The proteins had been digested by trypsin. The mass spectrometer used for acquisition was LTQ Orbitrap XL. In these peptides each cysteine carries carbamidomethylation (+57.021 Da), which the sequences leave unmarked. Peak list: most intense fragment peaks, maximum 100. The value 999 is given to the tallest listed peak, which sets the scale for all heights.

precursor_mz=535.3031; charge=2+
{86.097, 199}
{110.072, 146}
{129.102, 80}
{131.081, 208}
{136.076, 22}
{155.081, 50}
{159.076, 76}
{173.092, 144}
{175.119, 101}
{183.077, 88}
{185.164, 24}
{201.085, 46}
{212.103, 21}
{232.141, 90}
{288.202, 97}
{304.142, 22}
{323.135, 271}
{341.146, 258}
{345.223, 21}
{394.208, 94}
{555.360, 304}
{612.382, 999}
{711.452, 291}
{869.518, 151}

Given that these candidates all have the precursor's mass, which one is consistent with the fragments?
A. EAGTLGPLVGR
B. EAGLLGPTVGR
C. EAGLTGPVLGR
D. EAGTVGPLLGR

The peptide is EAGTVGPLLGR (D).

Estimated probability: 99%
Assigned peaks:
  175.12 y1
  232.14 y2
  345.22 y3
  555.36 y5
  612.38 y6
  711.45 y7
  869.52 y9
  201.09 b2
  183.08 b2-H2O
  341.15 b4-H2O
  173.09 a2
  131.08 internal-GT-CO
  155.08 internal-GP
  159.08 internal-GT
  86.10 immonium L/I